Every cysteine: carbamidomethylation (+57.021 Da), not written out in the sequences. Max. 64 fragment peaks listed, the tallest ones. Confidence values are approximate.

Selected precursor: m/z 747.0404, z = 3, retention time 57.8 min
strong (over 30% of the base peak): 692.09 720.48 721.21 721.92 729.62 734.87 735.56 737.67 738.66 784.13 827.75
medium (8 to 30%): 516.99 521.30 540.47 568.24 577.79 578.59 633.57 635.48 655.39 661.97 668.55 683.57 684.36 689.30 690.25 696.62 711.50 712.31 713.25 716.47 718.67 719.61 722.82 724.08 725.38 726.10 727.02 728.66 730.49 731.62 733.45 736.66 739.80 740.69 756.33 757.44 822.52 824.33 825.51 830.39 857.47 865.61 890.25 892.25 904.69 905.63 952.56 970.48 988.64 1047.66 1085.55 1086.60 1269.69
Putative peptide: (carb)-RIQEITEQLDITTSEYEK, probability 80%
Assignments: y_4 = 568.24, y_5 = 655.39, y_6 = 756.33, y_7 = 857.47, y_8 = 970.48, y_9 = 1085.55, y_12^2 = 728.66, b_8^2 = 521.30, b_9^2 = 577.79, b_10 = 1269.69, b_10^2 = 635.48, b_11^2 = 692.09, y_8-H2O = 952.56, b_13-H2O^2 = 784.13, b_14-H2O^2 = 827.75, y_6 13C = 757.44, y_9 13C = 1086.60

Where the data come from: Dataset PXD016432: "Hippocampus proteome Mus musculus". Species: Mus musculus. Protease used: trypsin. MS/MS on Orbitrap Fusion ETD, fragmentation by CID. Fragment tolerance: 0.5 m/z.